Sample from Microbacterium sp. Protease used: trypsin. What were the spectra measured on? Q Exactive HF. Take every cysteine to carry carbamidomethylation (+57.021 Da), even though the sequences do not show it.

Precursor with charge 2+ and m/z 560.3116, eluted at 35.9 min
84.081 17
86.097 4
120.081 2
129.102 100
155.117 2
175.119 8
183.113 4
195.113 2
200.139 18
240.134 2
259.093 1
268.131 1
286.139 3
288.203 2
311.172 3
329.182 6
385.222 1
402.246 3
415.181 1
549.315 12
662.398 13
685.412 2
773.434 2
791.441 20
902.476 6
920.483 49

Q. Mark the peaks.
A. 175.119 y1 +R; 288.203 y2 +L; 402.246 y3 +N; 549.315 y4 +F; 662.398 y5 +L; 791.441 y6 +E; 920.483 y7 +E; 200.139 b2 +AK; 329.182 b3 +E; 385.222 y3-NH3; 773.434 y6-H2O; 902.476 y7-H2O; 183.113 b2-NH3; 311.172 b3-H2O; 259.093 internal EE; 84.081 imm K-NH3; 86.097 imm L/I; 120.081 imm F

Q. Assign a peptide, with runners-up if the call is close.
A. AKEELFNLR
Chance of being right: 99%
Other possibilities: none

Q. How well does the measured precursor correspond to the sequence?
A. The calculated m/z comes out at 560.3115, for an error of +0.2 ppm.